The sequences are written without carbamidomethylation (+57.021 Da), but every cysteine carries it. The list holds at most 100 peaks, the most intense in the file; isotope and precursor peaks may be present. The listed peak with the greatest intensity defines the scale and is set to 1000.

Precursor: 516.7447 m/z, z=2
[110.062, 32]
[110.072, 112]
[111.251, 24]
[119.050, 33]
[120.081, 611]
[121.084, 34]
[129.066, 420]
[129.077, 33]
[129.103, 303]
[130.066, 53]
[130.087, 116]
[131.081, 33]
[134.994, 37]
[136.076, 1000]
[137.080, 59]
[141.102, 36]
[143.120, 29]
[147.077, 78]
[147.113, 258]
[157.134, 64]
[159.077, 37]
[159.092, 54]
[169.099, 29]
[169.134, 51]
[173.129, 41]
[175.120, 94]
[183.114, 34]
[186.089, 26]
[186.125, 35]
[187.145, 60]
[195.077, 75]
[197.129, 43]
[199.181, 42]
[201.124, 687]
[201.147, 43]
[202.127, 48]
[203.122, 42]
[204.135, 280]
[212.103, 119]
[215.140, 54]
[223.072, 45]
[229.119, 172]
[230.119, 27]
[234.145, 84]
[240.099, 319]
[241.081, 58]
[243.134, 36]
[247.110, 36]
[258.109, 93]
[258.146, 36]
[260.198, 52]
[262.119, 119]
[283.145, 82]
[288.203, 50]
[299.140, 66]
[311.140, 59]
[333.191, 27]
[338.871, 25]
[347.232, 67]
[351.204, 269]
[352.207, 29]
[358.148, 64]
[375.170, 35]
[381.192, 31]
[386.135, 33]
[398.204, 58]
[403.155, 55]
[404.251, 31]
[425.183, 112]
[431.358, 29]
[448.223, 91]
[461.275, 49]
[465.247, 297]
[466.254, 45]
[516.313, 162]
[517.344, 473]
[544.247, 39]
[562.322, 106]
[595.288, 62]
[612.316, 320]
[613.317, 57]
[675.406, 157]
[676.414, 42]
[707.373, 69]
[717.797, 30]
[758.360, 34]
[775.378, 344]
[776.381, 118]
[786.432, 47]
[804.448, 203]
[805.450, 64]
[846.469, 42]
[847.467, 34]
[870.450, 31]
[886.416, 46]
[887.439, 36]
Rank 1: EQYFNFGK (near certain, 99%)
PTMs: none | Theoretical neutral mass: 1031.4712 Da | Error: +3.5 ppm | Share of listed intensity explained: 50% | Backbone bonds with an ion: 6 of 7 | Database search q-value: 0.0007 | Order not shown by the fragments: E1-Q2
Peak annotations: 120.08 imm. F, 121.08 imm. F isotope, 129.10 y1-H2O, 130.09 y1-NH3, 136.08 imm. Y, 137.08 imm. Y isotope, 147.11 y1, 186.13 y2-H2O, 204.14 y2, 240.10 b2-H2O, 241.08 b2-NH3, 258.11 b2, 262.12 internal-FN, 283.15 internal-YF-CO, 311.14 internal-YF, 333.19 y3-H2O, 351.20 y3, 352.21 y3 isotope, 425.18 internal-YFN, 448.22 y4-NH3, 465.25 y4, 466.25 y4 isotope, 595.29 y5-NH3, 612.32 y5, 613.32 y5 isotope, 758.36 y6-NH3, 775.38 y6, 776.38 y6 isotope, 886.42 y7-NH3

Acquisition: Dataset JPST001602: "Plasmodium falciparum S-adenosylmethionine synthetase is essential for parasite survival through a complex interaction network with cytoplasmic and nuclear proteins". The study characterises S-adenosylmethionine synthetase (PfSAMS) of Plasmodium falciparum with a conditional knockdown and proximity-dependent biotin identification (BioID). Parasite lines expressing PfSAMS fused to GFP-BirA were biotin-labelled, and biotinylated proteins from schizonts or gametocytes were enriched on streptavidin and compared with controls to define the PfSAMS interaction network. The sample: organism: Plasmodium falciparum; strain: NF54; extract: streptavidin pull-down of biotinylated proteins; method: nanoLC-MS/MS Orbitrap Exploris 480 DDA positive mode. enzyme=trypsin. Precursor fragmentation: HCD.